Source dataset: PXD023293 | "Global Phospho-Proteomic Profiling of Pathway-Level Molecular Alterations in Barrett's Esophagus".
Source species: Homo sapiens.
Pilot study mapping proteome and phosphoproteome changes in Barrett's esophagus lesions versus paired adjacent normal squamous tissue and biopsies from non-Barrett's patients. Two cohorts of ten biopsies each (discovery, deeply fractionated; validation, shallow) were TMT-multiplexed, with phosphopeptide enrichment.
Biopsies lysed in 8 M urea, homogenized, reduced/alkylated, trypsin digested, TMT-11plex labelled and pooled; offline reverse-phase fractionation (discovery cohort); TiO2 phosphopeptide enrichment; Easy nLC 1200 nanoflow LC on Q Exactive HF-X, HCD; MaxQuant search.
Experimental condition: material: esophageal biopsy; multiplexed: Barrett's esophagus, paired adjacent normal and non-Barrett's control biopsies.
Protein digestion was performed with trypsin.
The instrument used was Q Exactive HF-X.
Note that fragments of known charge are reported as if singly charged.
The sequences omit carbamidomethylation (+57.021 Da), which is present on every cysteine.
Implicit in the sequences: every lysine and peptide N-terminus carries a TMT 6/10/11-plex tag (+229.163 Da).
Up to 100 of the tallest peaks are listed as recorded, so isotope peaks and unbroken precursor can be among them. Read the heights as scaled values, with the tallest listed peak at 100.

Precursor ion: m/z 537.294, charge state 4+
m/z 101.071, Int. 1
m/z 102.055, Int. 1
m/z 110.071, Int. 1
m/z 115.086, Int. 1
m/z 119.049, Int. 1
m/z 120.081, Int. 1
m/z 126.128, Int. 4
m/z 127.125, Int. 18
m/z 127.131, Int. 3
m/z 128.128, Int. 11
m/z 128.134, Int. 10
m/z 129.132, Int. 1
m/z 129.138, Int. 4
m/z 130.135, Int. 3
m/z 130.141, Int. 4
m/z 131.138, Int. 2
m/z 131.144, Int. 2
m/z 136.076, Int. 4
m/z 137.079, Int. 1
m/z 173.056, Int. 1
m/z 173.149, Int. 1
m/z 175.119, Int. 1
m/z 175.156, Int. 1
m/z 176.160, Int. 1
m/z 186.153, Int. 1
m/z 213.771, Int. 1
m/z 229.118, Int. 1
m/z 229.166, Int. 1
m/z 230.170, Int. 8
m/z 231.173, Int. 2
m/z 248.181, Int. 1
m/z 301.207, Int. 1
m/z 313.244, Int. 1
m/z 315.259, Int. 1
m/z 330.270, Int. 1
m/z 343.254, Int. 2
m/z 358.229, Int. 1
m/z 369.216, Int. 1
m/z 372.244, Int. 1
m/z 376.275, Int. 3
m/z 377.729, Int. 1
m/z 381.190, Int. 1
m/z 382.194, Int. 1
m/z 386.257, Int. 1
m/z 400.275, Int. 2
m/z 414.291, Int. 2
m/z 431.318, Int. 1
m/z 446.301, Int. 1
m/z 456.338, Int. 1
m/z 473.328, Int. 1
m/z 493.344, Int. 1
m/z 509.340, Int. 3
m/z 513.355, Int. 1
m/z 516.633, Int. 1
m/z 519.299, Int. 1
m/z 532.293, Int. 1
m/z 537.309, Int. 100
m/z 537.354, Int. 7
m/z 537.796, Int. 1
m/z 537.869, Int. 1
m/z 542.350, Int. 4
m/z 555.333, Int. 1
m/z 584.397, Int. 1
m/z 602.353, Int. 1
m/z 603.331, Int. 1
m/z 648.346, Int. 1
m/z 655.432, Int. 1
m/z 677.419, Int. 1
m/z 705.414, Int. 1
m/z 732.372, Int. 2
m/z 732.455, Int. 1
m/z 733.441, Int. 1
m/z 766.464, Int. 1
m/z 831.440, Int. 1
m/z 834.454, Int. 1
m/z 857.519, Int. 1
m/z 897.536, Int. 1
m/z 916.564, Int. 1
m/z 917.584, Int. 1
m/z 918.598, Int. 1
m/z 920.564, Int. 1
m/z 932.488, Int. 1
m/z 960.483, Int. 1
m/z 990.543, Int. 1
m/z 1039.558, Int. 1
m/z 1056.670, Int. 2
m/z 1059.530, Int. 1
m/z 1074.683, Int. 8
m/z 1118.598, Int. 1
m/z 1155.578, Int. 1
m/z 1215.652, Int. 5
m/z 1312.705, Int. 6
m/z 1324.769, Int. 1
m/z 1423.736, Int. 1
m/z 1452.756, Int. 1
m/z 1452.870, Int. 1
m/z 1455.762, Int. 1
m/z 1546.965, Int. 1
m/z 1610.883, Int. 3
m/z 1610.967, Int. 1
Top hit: LAQYEPPQEEKRAE
Confidence: confident, 99%
Modified residues: only the fixed ones; Calculated monoisotopic mass: 2145.1472 Da; Share of listed intensity explained: 38%; Backbone bonds with an ion: 9 of 13; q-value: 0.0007; Protein match: c-Myc-binding protein (MYCBP, Q99417); Protein positions: 90-103; Organism: Homo sapiens
Matched peaks:
* 732.455 = y4+
* 990.543 = y6+
* 1118.598 = y7+
* 1215.652 = y8+
* 1312.705 = y9+
* 343.254 = b1+
* 414.291 = b2+
* 542.350 = b3+
* 705.414 = b4+
* 834.454 = b5+
* 648.346 = y9-NH3++
* 1423.736 = y10-H2O+
* 315.259 = a1+
* 677.419 = a4+
* 101.071 = immonium Q
* 102.055 = immonium E
* 136.076 = immonium Y
* 230.170 = whole tag
* 126.128 = reporter ion
* 127.125 = reporter ion
* 127.131 = reporter ion
* 128.128 = reporter ion
* 128.134 = reporter ion
* 129.132 = reporter ion
* 129.138 = reporter ion
* 130.135 = reporter ion
* 130.141 = reporter ion
* 131.138 = reporter ion
* 131.144 = reporter ion
* 137.079 = immonium Y 13C
* 231.173 = whole tag 13C